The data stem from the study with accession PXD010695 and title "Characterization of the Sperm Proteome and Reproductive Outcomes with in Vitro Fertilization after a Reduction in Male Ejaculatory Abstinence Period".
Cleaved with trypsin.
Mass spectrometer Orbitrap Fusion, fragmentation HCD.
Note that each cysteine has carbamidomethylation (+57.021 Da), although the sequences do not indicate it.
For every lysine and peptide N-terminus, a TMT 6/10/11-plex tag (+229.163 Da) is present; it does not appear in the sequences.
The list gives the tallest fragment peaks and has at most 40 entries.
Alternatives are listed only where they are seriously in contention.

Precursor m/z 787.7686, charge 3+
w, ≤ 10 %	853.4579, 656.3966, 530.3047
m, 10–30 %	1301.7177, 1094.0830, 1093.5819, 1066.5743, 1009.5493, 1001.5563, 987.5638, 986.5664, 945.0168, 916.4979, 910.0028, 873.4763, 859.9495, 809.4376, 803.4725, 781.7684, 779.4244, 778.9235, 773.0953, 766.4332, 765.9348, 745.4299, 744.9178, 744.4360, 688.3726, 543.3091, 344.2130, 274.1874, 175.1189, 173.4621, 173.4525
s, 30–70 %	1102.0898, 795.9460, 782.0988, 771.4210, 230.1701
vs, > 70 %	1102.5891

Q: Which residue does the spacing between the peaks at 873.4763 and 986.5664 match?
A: Gap: 113.0901 | Match: leucine or isoleucine (L/I) | Residue mass: 113.0841

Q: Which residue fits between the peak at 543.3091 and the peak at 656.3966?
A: The peaks are 113.0875 apart, matching leucine or isoleucine (L/I) with residue mass 113.0841.

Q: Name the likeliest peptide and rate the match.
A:
* NAQLDCSKLETLGIGQR: 99%

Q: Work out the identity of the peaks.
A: y(1) at 175.12, cleaved tag at 230.17, b(1) at 344.21, y(5) at 530.30, b(3) at 543.31, b(4) at 656.40, b(8)²⁺ at 688.37, y(7) at 744.44, b(9)²⁺ at 744.92, b(5) at 771.42, precursor-H2O³⁺ at 781.77, precursor-NH3³⁺ at 782.10, y(12)²⁺ at 795.95, b(10)²⁺ at 809.44, y(13)²⁺ at 853.46, y(8) at 873.48, y(14)²⁺ at 910.00, b(12)²⁺ at 916.50, b(13)²⁺ at 945.02, y(9) at 986.57, y(9) M+1 at 987.56, b(14)²⁺ at 1001.56, y(16)²⁺ at 1009.55

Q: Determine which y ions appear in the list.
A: y1, y5, y7, y8, y9, y12, y13, y14 and y16.

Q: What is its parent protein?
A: Methionine adenosyltransferase 2 subunit beta (MAT2B, Q9NZL9), residues 292 to 308.

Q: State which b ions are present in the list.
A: b1, b3, b4, b5, b8, b9, b10, b12, b13 and b14.